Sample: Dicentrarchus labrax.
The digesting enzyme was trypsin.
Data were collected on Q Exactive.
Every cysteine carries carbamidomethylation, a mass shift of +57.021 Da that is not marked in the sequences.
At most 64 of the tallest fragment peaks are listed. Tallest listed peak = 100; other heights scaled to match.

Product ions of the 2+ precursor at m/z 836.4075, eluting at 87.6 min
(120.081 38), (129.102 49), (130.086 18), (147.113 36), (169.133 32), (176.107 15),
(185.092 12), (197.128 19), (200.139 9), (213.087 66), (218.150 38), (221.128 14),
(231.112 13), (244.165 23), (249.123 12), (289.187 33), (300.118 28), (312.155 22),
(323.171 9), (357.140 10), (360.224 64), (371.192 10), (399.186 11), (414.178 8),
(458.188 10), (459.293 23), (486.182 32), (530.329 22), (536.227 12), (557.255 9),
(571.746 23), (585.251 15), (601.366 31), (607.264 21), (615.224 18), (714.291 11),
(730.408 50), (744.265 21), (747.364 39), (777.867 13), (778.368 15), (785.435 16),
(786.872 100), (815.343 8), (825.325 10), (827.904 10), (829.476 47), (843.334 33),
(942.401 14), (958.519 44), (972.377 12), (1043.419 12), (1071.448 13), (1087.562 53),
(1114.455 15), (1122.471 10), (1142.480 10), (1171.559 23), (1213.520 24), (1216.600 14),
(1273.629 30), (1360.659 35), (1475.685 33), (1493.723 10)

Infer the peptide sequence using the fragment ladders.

Neutral mass 1670.800 Da (precursor m/z 836.4075, 2+).

y series, read from the C-terminus, starting from water plus a proton (19.018):
y1 147.113: +128.095 = K
y2 218.150: +71.037 = A
y3 289.187: +71.037 = A
y4 360.224: +71.037 = A
y5 459.293: +99.069 = V
y6 530.329: +71.036 = A
y7 601.366: +71.037 = A
y8 730.408: +129.042 = E
y9 829.476: +99.068 = V
y10 958.519: +129.043 = E
y11 1087.562: +129.043 = E
y12 1216.600: +129.038 = E
y13 1273.629: +57.029 = G
y14 1360.659: +87.030 = S
y15 1475.685: +115.026 = D
MH+ minus the last y ion: 196.12 = possibly P + V (order not shown)

Start at 1.007 (a proton) and follow the b series from the N-terminus:
b2 197.128: +196.121 = possibly P + V (order not shown)
b3 312.155: +115.027 = D
b4 399.186: +87.031 = S
b? 585.251: +186.065 = possibly W, or A + D, or E + G (order not shown)
b? 714.291: +129.040 = E
b? 843.334: +129.043 = E
b? 942.401: +99.067 = V
b? 1071.448: +129.047 = E
b? 1142.480: +71.032 = A
b? 1213.520: +71.040 = A

That gives {196.121}DSGEEEVEAAVAAAK; these steps do not settle the rest.

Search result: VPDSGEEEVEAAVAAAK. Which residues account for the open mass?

196.121 = VP (calculated 196.121)
Peptide mass: 1670.800 Da (calculated).

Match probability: 0.99
Ion assignments: 786.87: y16(2+), 213.09: internal PD, 360.22: y4, 1087.56: y11, 730.41: y8, 129.10: y1-H2O, 829.48: y9, 958.52: y10, 218.15: y2, 147.11: y1, 1360.66: y14, 1475.69: y15, 289.19: y3, 843.33: b8, 486.18: internal PDSGE, 169.13: a2, 601.37: y7, 1273.63: y13, 300.12: internal PDS, 1213.52: b12, 459.29: y5, 312.16: b3, 530.33: y6, 197.13: b2, 615.22: internal PDSGEE, 130.09: y1-NH3, 778.37: y16-H2O(2+)+i, 585.25: b6, 1216.60: y12, 942.40: b9, 1071.45: b10, 777.87: y16-H2O(2+), 185.09: internal PD-CO, 399.19: b4, 714.29: b7, 371.19: a4, 357.14: internal PDSG, 1142.48: b11, 825.33: b8-H2O, 557.26: a6, 200.14: y2-H2O, 815.34: a8